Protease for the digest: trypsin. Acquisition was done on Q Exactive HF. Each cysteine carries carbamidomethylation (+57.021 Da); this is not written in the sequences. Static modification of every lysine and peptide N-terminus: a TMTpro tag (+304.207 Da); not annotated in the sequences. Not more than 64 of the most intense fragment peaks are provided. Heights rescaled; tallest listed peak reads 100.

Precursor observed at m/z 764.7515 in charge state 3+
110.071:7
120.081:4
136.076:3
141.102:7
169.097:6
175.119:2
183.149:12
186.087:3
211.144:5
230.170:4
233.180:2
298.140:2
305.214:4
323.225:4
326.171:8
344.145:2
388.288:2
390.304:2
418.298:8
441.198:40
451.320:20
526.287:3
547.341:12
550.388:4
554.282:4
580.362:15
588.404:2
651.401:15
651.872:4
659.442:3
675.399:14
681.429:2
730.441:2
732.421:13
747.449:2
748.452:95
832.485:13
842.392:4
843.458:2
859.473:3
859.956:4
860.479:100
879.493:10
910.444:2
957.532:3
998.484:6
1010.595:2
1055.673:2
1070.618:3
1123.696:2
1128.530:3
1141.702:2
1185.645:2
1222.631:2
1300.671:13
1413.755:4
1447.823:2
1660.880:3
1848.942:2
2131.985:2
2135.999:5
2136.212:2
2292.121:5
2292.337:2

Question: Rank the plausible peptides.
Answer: LEQGQPIDDLMPAQ[Deamidated]K (confidence 0.99)

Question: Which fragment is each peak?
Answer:
  141.10 internal PA-CO
  169.10 internal PA
  183.15 internal PI-CO
  186.09 internal QG
  211.14 internal PI
  298.14 internal PAQ[Deamidated]
  305.21 whole tag
  326.17 internal PID
  344.15 internal IDD
  390.30 a1
  418.30 b1
  441.20 internal PIDD
  451.32 y1
  547.34 b2
  554.28 internal PIDDL
  580.36 y2
  651.40 y3
  675.40 b3
  730.44 y4-H2O
  732.42 b4
  748.45 y4
  832.49 a5
  843.46 b5-NH3
  860.48 b5
  879.49 y5
  957.53 b6
  1070.62 b7
  1185.65 b8
  1222.63 y8
  1300.67 b9
  1413.76 b10

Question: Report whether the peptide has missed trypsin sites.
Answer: Missed cleavages: none.

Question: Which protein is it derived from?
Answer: Creatine kinase B-type (Ckb, P07335), residues 367 to 381.

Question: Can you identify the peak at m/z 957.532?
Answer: m/z 957.532, ion b6, the first 6 residues (LEQGQP), charge 1+.

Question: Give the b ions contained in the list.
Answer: b1, b2, b3, b4, b5, b6, b7, b8, b9 and b10.